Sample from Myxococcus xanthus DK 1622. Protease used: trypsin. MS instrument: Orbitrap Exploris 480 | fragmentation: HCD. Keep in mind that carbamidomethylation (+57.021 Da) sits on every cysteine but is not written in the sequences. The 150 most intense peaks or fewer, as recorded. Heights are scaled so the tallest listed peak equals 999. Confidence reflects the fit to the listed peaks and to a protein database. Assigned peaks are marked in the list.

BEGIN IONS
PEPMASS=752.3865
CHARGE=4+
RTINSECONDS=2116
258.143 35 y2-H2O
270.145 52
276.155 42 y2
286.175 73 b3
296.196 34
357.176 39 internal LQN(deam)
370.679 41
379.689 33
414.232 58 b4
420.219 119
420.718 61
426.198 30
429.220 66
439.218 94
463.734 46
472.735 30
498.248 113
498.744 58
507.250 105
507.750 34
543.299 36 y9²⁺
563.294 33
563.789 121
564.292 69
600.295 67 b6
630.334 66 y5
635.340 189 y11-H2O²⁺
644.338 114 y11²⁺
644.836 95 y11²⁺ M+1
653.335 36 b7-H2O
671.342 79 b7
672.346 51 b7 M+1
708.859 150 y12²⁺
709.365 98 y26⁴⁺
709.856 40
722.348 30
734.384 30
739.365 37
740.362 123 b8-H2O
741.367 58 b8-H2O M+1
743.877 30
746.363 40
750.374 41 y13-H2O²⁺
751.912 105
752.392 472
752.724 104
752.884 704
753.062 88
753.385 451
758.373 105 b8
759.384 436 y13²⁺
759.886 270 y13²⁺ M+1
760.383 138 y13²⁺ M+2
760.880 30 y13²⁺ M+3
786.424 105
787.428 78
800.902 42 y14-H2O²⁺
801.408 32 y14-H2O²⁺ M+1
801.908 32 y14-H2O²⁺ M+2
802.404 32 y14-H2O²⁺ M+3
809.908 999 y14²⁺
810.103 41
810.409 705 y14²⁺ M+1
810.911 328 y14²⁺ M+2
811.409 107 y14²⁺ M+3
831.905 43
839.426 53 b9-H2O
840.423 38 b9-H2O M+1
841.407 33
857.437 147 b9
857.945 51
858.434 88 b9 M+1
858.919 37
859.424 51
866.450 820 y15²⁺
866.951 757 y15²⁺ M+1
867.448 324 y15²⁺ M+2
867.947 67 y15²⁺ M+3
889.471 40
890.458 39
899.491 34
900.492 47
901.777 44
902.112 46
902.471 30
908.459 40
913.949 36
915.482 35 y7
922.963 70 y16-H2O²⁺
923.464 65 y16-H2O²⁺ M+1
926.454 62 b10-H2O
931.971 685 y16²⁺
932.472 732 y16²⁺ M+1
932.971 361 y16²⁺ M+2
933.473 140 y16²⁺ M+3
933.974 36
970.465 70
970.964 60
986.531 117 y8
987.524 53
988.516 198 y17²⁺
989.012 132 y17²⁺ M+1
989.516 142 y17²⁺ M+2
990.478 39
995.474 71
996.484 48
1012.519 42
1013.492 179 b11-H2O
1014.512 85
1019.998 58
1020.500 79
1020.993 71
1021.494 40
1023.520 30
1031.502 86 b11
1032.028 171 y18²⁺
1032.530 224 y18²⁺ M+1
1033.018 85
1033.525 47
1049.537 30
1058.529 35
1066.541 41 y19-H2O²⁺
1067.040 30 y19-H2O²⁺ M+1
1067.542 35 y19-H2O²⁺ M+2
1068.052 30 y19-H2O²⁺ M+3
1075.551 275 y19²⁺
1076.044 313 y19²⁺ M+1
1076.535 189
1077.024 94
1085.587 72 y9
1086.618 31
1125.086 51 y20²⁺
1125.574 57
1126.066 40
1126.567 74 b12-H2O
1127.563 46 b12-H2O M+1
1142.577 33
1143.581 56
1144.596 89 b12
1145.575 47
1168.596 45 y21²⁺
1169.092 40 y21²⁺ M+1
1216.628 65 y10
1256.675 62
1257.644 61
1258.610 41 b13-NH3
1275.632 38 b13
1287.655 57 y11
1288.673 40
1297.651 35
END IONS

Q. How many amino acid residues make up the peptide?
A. The peptide is 28 residues long.

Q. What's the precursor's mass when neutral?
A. With 1.00728 as the proton mass, (m/z − 1.00728) × 4 = 3005.517 Da.

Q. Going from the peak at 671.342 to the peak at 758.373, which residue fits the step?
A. Gap: 87.031 | Match: serine (S) | Residue mass: 87.032

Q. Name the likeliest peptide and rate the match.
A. TALQN(deam)AASVSSLMLTTEAMVAERPKEEK
Confidence in the match: probable